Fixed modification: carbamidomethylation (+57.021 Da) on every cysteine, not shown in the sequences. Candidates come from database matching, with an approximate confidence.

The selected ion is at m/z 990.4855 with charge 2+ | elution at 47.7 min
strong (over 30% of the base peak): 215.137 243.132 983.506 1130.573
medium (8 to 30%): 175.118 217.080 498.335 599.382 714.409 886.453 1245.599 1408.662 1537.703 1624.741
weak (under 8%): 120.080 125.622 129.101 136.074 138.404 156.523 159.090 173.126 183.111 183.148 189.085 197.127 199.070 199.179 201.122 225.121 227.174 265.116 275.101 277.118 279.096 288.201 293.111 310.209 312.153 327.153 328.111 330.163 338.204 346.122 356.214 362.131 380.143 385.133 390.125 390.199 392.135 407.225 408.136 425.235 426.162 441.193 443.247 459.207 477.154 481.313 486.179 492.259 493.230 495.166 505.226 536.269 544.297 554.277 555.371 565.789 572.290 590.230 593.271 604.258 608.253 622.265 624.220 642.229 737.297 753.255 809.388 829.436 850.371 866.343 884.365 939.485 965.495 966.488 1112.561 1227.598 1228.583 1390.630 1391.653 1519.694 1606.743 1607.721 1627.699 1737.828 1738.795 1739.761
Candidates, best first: {"ELLSEYDFPGDDTPIIR": "very high, 99%"}
Mods: none | Molecular formula: C89H134N20O31 | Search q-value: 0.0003 | Precursor neutral mass: 1978.956 Da | Order not shown by the fragments: E1-L2, P14-I15
Marked peaks:
ion	m/z
y1	175.12
y2	288.20
y4	498.34
y5	599.38
y6	714.41
y7	829.44
y8	886.45
y9	983.51
y9^2	492.26
y10	1130.57
y10^2	565.79
y11	1245.60
y12	1408.66
y13	1537.70
y14	1624.74
y15	1737.83
b2	243.13
b3	356.21
b4	443.25
b5	572.29
b7	850.37
y4-NH3	481.31
y9-H2O	965.50
y9-NH3	966.49
y10-H2O	1112.56
y11-H2O	1227.60
y11-NH3	1228.58
y13-H2O	1519.69
y14-NH3	1607.72
b2-H2O	225.12
b3-H2O	338.20
b4-H2O	425.24
b5-H2O	554.28
a2	215.14
a5	544.30
LS-CO internal	173.13
LS-H2O internal	183.11
SE-CO internal	189.09
SE-H2O internal	199.07
LL-CO internal	199.18
LS internal	201.12
SE internal	217.08
LL internal	227.17
EY-CO internal	265.12
EY-H2O internal	275.10
YD internal	279.10
EY internal	293.11
LSE-H2O internal	312.15
LSE internal	330.16
SEY-H2O internal	362.13
SEY internal	380.14
PGDD internal	385.13
EYD-H2O internal	390.13
EYD internal	408.14
YDF internal	426.16
PGDDT internal	486.18
SEYD internal	495.17
imm. F	120.08
imm. Y	136.07

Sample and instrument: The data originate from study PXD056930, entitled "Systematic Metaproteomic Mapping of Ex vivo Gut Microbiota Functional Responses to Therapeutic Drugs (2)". Conditions of this sample: organism: human gut metagenome; material: feces (ex vivo cultured gut microbiota). The proteins underwent trypsin digestion. Fragmentation was carried out by HCD, with Orbitrap Exploris 480 as the instrument.